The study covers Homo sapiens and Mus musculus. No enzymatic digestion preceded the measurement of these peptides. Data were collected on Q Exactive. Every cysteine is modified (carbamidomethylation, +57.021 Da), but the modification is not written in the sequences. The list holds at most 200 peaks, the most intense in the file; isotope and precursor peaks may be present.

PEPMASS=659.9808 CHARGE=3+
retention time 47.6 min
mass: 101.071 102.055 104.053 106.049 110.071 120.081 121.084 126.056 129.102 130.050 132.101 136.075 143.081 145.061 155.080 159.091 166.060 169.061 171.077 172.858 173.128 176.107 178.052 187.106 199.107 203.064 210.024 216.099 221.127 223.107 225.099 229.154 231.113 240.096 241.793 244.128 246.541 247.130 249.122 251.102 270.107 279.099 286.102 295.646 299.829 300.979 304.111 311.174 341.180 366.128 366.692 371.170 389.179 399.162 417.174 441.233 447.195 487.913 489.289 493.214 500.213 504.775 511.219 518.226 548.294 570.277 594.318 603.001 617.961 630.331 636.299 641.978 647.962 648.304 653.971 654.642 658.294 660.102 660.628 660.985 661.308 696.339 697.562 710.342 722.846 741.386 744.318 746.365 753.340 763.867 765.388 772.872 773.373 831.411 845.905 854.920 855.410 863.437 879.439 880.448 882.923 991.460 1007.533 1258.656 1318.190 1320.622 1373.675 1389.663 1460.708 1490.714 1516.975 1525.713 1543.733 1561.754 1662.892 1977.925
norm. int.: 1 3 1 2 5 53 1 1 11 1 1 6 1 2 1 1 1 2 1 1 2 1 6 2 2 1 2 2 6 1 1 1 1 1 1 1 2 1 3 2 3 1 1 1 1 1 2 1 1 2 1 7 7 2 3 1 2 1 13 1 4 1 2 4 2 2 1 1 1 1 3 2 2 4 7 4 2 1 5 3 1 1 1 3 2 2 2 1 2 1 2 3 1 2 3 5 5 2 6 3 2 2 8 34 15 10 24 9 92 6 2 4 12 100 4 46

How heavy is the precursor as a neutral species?
By the relation M = (m/z − 1.00728) × 3, M is 1976.921 Da.

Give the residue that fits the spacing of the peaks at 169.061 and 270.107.
Observed difference: 101.046. Matching residue: threonine (T). Residue mass: 101.048.

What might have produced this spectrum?
(-17.03)-QGTFTSDYSKYLDSRRA (confidence 99%)

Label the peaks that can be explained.
imm Q 101.071, imm F 120.081, imm F+i 121.084, imm Y 136.075, b2 169.061, int. SD 203.064, int. TF-CO 221.127, int. YS-CO 223.107, int. TF-H2O 231.113, int. TF 249.122, int. YS 251.102, b3 270.107, int. DY 279.099, int. TSD-H2O 286.102, int. TSD 304.111, int. SDY 366.128, a4 389.179, b4-H2O 399.162, b4 417.174, y4 489.289, b5-H2O 500.213, y8^2 504.775, b5 518.226, y9^2 548.294, y14^3 570.277, prec-H2O^3 653.971, y13-NH3^2 772.872, y13-NH3^2+i 773.373, y14-H2O^2 845.905, y14^2 854.920, y7-NH3 863.437, y10 1258.656, y11 1373.675, y12 1460.708, y13-H2O 1543.733, y13 1561.754, prec 1977.925